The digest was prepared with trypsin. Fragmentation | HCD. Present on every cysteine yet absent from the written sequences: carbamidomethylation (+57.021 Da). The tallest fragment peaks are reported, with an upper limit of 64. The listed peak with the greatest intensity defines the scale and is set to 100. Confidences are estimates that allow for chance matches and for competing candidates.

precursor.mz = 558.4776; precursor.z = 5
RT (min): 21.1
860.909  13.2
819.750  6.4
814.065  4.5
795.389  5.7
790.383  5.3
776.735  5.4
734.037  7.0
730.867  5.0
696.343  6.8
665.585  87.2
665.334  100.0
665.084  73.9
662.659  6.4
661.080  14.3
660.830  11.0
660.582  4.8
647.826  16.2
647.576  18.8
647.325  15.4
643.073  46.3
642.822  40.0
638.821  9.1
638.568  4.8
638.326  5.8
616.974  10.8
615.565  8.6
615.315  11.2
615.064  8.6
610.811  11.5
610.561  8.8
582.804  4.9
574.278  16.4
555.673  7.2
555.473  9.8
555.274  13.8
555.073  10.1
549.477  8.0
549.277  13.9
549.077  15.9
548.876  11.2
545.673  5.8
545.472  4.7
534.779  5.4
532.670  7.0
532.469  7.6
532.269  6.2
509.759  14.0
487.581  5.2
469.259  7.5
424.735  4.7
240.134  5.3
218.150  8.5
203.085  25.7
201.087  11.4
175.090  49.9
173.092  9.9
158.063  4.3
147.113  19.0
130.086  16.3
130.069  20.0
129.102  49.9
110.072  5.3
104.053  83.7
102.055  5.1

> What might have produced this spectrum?
MAEEKLTHKMEANKENREAQMAAK
Conf.: 0.99

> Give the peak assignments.
* 102.055 = imm. E
* 104.053 = imm. M
* 110.072 = imm. H
* 129.102 = y1-H2O+
* 130.086 = y1-NH3+
* 147.113 = y1+
* 175.090 = a2+
* 203.085 = b2+
* 218.150 = y2+
* 487.581 = y13+++
* 509.759 = y9++
* 532.269 = y23^5
* 532.469 = y23^5 isotope
* 532.670 = y23^5 2nd isotope
* 534.779 = b9++
* 555.073 = precursor-NH3^5
* 555.274 = precursor-NH3^5 isotope
* 555.473 = precursor-NH3^5 2nd isotope
* 555.673 = precursor-NH3^5 3rd isotope
* 574.278 = y10++
* 616.974 = y16+++
* 638.326 = y11++
* 662.659 = y17+++
* 696.343 = y18+++
* 730.867 = y13++
* 734.037 = y19+++
* 776.735 = y20+++
* 790.383 = b20+++
* 795.389 = y14++
* 819.750 = y21+++
* 860.909 = y15++